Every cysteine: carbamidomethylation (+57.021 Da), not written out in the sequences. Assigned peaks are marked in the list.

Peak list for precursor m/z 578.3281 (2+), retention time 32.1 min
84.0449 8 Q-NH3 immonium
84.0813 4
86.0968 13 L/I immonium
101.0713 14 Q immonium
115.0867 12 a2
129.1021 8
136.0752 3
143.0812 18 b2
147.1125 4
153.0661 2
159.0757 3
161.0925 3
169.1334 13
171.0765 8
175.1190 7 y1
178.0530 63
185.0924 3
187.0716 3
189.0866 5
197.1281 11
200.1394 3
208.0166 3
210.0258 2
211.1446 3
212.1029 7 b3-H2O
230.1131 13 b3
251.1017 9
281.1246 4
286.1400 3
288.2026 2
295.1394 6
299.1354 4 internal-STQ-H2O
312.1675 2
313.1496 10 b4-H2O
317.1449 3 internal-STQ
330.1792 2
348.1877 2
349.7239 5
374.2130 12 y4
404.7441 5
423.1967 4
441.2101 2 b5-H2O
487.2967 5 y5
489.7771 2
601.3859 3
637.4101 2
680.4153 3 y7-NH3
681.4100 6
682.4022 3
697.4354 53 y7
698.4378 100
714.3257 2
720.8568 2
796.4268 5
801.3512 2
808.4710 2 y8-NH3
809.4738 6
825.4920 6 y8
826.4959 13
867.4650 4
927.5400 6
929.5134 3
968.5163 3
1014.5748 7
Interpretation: AASTQPLLGAAR (almost certain, 99%)
Calculated mass: 1154.6408 Da | Precursor mass error: +0.8 ppm | Backbone bonds with an ion: 7 of 11 | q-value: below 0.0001 | From protein: Aspartate--tRNA(Asp/Asn) ligase (aspS, A0A9R0U866) | Protein positions: 390-401 | Organism: Amycolatopsis mediterranei | Measured neutral mass: 1154.642 Da

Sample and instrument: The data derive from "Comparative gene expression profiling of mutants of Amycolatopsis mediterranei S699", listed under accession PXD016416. Sample origin: Amycolatopsis mediterranei S699. The sample: material: cells. Digested with trypsin. Instrument: Q Exactive.